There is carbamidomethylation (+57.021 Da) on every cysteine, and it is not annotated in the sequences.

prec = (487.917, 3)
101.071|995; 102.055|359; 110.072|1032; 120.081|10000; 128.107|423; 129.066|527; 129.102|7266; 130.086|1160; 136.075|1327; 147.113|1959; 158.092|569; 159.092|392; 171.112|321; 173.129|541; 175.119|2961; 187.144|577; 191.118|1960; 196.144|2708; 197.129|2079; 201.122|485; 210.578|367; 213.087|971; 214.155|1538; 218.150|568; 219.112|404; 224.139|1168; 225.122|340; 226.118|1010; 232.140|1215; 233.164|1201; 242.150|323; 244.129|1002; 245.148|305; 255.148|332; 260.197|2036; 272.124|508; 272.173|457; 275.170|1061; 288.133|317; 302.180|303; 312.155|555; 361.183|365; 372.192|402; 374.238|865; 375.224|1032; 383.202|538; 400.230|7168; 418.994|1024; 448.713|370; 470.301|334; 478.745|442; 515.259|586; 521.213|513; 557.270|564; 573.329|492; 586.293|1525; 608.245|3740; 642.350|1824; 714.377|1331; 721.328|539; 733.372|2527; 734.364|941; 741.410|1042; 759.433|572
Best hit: KLTSPDVLSCEGR (confidence 0.99)
Modifications: only the fixed ones
Elemental formula: C60H104N18O22S
Theoretical neutral mass: 1460.7293 Da
Explained intensity: 16%
Bond coverage: 7 of 12
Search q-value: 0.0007
Source protein: Prolyl endopeptidase (PHATRDRAFT_24161, B7GEE0)
Location: 657-669
Organism: Phaeodactylum tricornutum
Measured neutral mass: 1460.729 Da
Order taken from the database: K1-D6
Fragment assignments: 175.119 [y1]; 232.140 [y2]; 361.183 [y3]; 521.213 [y4]; 608.245 [y5]; 721.328 [y6]; 642.350 [b6]; 741.410 [b7]; 158.092 [y1-NH3]; 102.055 [imm. E]

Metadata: Sample source (organism): Phaeodactylum tricornutum. 20 µg protein stacked in NuPAGE gel, in-gel trypsin digestion, tip-based strong cation exchange into 4 fractions, C18 desalting; nanoLC (Reprosil C18, 140 min gradient) on Q Exactive HF, data-dependent MS/MS. Sample conditions: strain: Pt1 CCMP2561; material: cells; time: 7 days. Protease: trypsin. Fragment spectra were generated by HCD and measured on Q Exactive HF.